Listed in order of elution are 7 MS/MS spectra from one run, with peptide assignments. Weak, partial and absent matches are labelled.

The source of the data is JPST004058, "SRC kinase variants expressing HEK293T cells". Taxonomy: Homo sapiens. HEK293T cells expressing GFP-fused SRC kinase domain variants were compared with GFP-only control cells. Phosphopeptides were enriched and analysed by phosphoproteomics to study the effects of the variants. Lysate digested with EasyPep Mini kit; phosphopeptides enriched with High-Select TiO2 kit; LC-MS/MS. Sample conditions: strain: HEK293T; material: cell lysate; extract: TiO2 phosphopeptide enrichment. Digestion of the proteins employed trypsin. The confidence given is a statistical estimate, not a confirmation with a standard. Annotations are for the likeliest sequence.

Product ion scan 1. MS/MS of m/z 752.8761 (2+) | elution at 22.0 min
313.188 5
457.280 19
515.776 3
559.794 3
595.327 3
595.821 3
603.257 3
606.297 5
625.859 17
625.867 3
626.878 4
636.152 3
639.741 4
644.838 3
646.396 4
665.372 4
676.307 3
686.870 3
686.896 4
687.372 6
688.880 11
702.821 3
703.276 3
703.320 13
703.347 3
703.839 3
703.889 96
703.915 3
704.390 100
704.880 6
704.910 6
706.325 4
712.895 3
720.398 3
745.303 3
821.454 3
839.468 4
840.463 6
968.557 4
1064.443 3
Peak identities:
ion	m/z
y5	457.280
y9	839.468
y13^2	625.859
y9-H2O	821.454
b7-H3PO4	665.372
b12-H3PO4^2	559.794
p-H3PO4^2	703.889
p-H3PO4^2 M+1	704.390
Likeliest peptide: S[+79.9663]SPSVKPAVDPAAAK (prob. 0.55); or SS[+79.9663]PSVKPAVDPAAAK (prob. 0.30)
Positional isomers that this scan does not fully resolve.

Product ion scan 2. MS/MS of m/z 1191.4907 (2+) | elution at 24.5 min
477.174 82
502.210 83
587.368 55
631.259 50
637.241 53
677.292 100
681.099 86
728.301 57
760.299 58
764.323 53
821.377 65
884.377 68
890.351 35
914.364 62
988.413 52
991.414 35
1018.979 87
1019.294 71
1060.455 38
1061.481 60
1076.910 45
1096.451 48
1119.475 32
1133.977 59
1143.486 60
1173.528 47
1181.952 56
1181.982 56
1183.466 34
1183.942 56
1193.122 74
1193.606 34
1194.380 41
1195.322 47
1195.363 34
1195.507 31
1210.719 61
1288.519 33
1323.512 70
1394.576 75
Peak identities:
ion	m/z
y3	477.174
y5	677.292
y6	764.323
y13	1394.576
y20^2	1133.977
b4	502.210
b5	631.259
b6	760.299
b8	988.413
b12	1288.519
Likeliest peptide: DKEEEEEVAGGDC[+57.0215]IGSTVY[+79.9663]SK (prob. 0.98)
Formula: C94H149N24O44PS; Cleavages seen: 9 of 20; Order not shown by the fragments: K2-E4, E7-V8, A9-D12, C13-G15, T17-V18, Y19-K21

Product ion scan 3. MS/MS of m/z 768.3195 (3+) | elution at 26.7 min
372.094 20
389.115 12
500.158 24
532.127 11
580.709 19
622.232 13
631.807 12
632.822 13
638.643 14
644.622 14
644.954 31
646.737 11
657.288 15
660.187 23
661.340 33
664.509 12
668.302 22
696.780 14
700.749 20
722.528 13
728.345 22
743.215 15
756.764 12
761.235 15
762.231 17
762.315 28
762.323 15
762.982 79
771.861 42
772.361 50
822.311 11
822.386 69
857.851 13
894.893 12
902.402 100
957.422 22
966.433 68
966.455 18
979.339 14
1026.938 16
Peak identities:
ion	m/z
y5	661.340
y12^2	728.345
y13^2	771.861
y14^2	822.386
y15^2	902.402
y16^2	966.433
y16^3	644.622
y17^3	668.302
b3	372.094
b4	500.158
b5	660.187
b6	761.235
b12^2	700.749
y16-H2O^2	957.422
b6-H2O	743.215
b13-NH3^2	756.764
p-H2O^3	762.315
y13^2 M+1	772.361
Likeliest peptide: Y[+79.9663]GAQC[+57.0215]TSAHSQEELAEWQK (prob. 0.90)
Formula: C94H140N27O37PS; Cleavages seen: 8 of 18; Order not shown by the fragments: Y1-G2, A8-E12, E13-L14, A15-K19

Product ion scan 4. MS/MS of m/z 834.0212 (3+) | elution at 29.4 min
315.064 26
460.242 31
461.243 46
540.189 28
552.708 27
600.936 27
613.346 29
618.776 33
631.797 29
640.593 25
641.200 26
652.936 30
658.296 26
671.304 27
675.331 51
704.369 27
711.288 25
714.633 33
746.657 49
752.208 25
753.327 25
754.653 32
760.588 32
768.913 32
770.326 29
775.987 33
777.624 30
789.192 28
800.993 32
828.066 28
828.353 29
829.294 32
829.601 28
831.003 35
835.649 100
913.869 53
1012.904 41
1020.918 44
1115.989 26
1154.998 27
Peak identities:
ion	m/z
y5	460.242
y7	675.331
b18^2	1020.918
y7-NH3	658.296
b13-NH3^2	711.288
p-NH3^3	828.353
Likeliest peptide: QGADREES[+79.9663]PMTGVC[+57.0215]VQQSPVASS (prob. 0.30); or QGADREESPMTGVC[+57.0215]VQQS[+79.9663]PVASS (prob. 0.25); or QGADREESPMT[+79.9663]GVC[+57.0215]VQQSPVASS (prob. 0.05)
Positional isomers that this scan does not fully resolve.

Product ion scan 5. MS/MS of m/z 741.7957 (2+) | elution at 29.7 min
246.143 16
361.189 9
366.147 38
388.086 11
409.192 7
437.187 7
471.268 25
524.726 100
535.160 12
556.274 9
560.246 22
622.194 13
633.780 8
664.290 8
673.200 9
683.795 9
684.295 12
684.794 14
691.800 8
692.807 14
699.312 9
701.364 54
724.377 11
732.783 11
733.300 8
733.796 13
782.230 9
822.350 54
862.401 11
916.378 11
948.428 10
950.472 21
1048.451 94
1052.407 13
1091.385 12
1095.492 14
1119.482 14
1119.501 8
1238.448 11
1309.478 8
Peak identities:
ion	m/z
y7	701.364
y9	948.428
y10	1095.492
b3	388.086
b4	535.160
b5	622.194
b6	782.230
p-H3PO4^2	692.807
p-H2O^2	732.783
Likeliest peptide: GSY[+79.9663]FSC[+57.0215]PMAGTPK (prob. 0.85); or GS[+79.9663]YFSC[+57.0215]PMAGTPK (prob. 0.05)
Positional isomers that this scan does not fully resolve.
Formula: C61H92N15O22PS2; Cleavages seen: 4 of 12; Order not shown by the fragments: G1-Y3, P7-K13

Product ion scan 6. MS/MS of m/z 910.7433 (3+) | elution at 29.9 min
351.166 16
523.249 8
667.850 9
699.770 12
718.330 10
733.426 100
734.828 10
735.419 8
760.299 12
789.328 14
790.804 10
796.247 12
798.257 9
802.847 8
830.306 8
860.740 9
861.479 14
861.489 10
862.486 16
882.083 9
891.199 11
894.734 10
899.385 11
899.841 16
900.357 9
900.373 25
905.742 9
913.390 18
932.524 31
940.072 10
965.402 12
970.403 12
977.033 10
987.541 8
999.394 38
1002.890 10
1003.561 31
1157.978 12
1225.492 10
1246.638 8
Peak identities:
ion	m/z
y7	733.426
y8	861.479
y9	932.524
y10	1003.561
y13	1246.638
b12	1225.492
b19^2	899.841
b21^2	999.394
Likeliest peptide: VVHASGDASY[+79.9663]SAGDSGDAAAQPAFTGIK (prob. 0.50)

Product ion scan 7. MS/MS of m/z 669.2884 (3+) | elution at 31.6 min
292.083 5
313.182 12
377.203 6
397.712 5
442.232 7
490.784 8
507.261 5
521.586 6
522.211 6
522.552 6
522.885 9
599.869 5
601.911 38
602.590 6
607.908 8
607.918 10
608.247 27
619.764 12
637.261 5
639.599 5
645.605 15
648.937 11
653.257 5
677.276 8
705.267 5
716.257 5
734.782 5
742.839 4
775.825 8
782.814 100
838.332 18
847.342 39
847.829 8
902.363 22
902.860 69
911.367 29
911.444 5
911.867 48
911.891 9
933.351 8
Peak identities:
ion	m/z
y3	377.203
y12^2	782.814
y13^2	847.342
y14^2	911.367
y14^3	607.918
b3	313.182
b4	442.232
y13-H2O^2	838.332
y14-H2O^2	902.363
y14-NH3^2	902.860
y14^2 M+1	911.867
Likeliest peptide: AIQEPDDARDY[+79.9663]FQMAR (prob. 0.90)
Formula: C82H125N24O31PS; Cleavages seen: 4 of 15; Order not shown by the fragments: A1-I2, P5-Q13, M14-R16